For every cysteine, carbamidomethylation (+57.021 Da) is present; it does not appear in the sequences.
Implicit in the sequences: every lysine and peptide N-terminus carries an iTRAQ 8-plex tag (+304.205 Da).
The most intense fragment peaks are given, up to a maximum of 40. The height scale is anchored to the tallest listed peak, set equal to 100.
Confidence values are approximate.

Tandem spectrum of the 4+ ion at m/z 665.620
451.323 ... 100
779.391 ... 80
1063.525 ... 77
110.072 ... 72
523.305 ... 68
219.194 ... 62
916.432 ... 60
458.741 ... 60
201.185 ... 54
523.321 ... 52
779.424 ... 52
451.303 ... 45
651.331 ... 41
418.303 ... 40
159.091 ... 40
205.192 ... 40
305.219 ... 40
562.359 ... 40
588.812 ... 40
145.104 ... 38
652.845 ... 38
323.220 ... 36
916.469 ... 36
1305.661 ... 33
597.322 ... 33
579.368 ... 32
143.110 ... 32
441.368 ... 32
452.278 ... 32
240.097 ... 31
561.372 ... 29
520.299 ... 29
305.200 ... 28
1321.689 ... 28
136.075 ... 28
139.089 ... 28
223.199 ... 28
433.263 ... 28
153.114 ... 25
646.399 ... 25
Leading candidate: SQMQHFLQQQIIFFQK
How sure: 99%
Modified residues: only the fixed ones
Molecular formula: C109[13C]14H191N31[15N]2O30S
Calculated mass: 2658.4566 Da
Bond coverage: 9 of 15
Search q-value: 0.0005
Source protein: Sorting nexin 18 (SNX18, A0ABI7XP75)
Protein's organism: Felis catus
Stretches of unproven order: S1-Q2, Q9-F14
Peak labels:
110.072	Imm-H
451.323	y1
458.741	b5++
520.299	b2
562.359	y2-NH3
579.368	y2
588.812	b7++
651.331	b3
652.845	b8++
779.391	b4
916.469	b5
1063.525	b6

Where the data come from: The sample under study is from Felis catus. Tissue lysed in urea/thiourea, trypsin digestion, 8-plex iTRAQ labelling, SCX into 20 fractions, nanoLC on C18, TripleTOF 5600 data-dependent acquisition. Conditions of this sample: time: 7 days post-infection. Proteolysis was carried out with trypsin. Note that the instrument was TripleTOF 5600.